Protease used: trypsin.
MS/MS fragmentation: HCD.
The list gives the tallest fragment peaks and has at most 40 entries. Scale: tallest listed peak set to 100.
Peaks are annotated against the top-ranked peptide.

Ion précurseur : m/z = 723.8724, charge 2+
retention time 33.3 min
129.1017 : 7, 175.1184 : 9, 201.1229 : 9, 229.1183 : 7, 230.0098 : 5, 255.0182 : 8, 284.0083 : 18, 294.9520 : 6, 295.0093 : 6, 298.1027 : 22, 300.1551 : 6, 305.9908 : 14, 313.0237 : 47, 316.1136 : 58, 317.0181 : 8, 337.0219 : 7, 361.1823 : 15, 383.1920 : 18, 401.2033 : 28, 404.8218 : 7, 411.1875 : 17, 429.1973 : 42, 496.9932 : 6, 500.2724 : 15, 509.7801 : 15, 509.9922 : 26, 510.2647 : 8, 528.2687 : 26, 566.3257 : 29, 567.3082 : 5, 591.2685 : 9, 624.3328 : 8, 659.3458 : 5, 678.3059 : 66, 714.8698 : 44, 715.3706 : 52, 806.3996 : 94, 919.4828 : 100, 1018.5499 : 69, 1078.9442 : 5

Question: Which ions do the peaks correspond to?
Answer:
y1: 175.1184
int DI-CO: 201.1229
int DI: 229.1183
b3-H2O: 298.1027
int ADI: 300.1551
b3: 316.1136
y3: 361.1823
a4: 401.2033
b4-H2O: 411.1875
b4: 429.1973
a5: 500.2724
y9++: 509.7801
b5: 528.2687
y10++: 566.3257
y5: 591.2685
y12++: 659.3458
y6: 678.3059
precursor-H2O++: 714.8698
precursor-H2O++ isotope: 715.3706
y7: 806.3996
y8: 919.4828
y9: 1018.5499

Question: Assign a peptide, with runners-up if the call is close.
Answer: EADIVIKSTEGER (prob. 0.99)